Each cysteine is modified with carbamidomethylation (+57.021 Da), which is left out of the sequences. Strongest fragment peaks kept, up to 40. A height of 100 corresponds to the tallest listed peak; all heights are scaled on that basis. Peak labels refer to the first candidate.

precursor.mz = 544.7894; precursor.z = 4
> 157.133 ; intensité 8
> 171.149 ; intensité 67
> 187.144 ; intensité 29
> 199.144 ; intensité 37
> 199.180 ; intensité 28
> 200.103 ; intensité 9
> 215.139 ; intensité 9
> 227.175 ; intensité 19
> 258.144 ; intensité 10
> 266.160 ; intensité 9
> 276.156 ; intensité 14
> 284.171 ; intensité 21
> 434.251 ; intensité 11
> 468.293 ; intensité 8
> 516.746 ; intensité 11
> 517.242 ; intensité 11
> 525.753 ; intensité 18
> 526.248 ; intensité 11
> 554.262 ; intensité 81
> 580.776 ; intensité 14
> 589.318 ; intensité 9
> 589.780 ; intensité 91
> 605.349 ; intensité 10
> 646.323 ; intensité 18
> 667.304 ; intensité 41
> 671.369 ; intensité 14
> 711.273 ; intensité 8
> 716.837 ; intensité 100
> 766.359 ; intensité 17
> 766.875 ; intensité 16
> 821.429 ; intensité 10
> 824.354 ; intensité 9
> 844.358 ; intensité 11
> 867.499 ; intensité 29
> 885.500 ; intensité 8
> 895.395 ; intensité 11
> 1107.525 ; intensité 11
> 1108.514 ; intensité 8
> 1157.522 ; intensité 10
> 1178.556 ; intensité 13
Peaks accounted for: 284.171 [y2] | 468.293 [y4] | 605.349 [y5] | 821.429 [y7] | 525.753 [y10²⁺] | 1107.525 [y11] | 554.262 [y11²⁺] | 1178.556 [y12] | 589.780 [y12²⁺] | 646.323 [y13²⁺] | 227.175 [b2] | 671.369 [b7] | 885.500 [b9] | 266.160 [y2-H2O] | 516.746 [y10-H2O²⁺] | 517.242 [y10-NH3²⁺] | 580.776 [y12-H2O²⁺] | 867.499 [b9-H2O] | 199.180 [a2] | 187.144 [internal-LT-CO] | 200.103 [internal-AQ] | 215.139 [internal-LT]
Peptide matches:
- LLAQSSALTIAGGGDTDHAIHK (90%)
Calculated monoisotopic mass: 2175.1284 Da
Precursor mass error: +0.0 ppm
Matched intensity: 54%
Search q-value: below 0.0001
From protein: Phosphoglycerate kinase (pgk, O66519)
Residues: 339-360
Taxon: Aquifex aeolicus
Order not fixed by the main ion series: A3-A7, L8-T9, G13-D15, T16-D17, A19-I20, H21-K22

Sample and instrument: The sample derives from Aquifex aeolicus. Sample details: strain: VF5; material: cells; medium: SME mineral medium with H2/CO2 and thiosulfate; time: late exponential phase; extract: soluble fraction. The protein sample was treated with trypsin for digestion. Mass spectrometer: Q Exactive. Fragmentation method: HCD.